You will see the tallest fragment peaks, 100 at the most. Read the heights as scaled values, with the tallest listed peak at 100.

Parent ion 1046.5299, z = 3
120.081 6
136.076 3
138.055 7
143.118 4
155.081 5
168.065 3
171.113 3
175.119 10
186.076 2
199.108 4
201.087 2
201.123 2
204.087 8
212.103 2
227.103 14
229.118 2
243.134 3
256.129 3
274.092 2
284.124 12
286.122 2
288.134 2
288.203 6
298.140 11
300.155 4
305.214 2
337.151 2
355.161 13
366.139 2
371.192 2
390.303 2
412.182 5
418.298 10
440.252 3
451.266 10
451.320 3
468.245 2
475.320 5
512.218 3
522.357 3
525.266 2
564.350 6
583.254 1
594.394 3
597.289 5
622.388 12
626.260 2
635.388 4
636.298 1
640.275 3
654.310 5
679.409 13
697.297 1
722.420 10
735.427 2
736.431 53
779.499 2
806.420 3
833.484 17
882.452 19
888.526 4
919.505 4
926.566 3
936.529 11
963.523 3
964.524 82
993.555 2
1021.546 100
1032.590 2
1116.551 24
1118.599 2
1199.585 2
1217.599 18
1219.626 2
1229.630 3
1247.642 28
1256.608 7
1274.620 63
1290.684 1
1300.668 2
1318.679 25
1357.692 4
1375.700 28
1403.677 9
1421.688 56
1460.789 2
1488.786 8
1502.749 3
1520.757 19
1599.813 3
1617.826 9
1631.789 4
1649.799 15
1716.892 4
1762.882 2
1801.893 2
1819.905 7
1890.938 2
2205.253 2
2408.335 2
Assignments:
- y1, 175.119
- y2, 288.203
- y3, 451.266
- y4, 564.350
- y5, 635.388
- y6, 722.420
- y7, 882.452
- y9, 1116.551
- y10, 1217.599
- y11, 1274.620
- y12, 1421.688
- y13, 1520.757
- y14, 1649.799
- y15, 1762.882
- y16, 1819.905
- y17, 1890.938
- b1, 418.298
- b2, 475.320
- b3, 622.388
- b4, 679.409
- b5, 736.431
- b6, 833.484
- b7, 964.524
- b8, 1021.546
- b9, 1118.599
- b10, 1247.642
- b11, 1318.679
- b12, 1375.700
- b13, 1488.786
- b14, 1617.826
- b15, 1716.892
- y10-H2O, 1199.585
- y11-H2O, 1256.608
- y12-H2O, 1403.677
- y13-H2O, 1502.749
- y14-H2O, 1631.789
- y16-H2O, 1801.893
- b10-H2O, 1229.630
- b11-H2O, 1300.668
- b12-H2O, 1357.692
- b14-H2O, 1599.813
- a1, 390.303
- a3, 594.394
- a7, 936.529
- a8, 993.555
- a11, 1290.684
- a13, 1460.789
- internal GL-CO, 143.118
- internal GP, 155.081
- internal GL, 171.113
- internal PE-CO, 199.108
- internal EA, 201.087
- internal EV-CO, 201.123
- internal GGP, 212.103
- internal PE, 227.103
- internal EV, 229.118
- internal LE, 243.134
- internal GPE, 284.124
- internal GPM, 286.122
- internal PEA, 298.140
- internal GLE, 300.155
- internal GPEA, 355.161
- internal EAGL, 371.192
- internal PEAGL, 468.245
- internal PMGPE, 512.218
- internal PMGPEA, 583.254
- internal PEAGLE, 597.289
- F immonium, 120.081
- Y immonium, 136.076
- intact tag, 305.214
ID: (+304.21)-LGFGGPMGPEAGLEVFGTAYC(+57.02)SALYLR
Match confidence: 99%
Mods: a TMTpro tag on the N-terminus and carbamidomethylation on C21 | Chemical formula: C137[13C]7H218N32[15N]2O40S2 | Theoretical neutral mass: 3136.5687 Da | Mass error: -0.2 ppm | Backbone bonds with an ion: 25 of 26 | From protein: Glycerol-3-phosphate phosphatase (Pgp, D3ZDK7) | Species: Rattus norvegicus | Residues the ladder does not order: A19-Y20

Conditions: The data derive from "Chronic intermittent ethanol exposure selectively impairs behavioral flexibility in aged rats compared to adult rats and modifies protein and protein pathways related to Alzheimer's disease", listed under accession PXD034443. Species of origin: Rattus norvegicus. Sample conditions: material: hippocampus; time: young adult (8 weeks old at start); tmt mix: ethanol gavage and water gavage rats; fraction: 14. Protein cleavage by trypsin. The instrument was Q Exactive HF.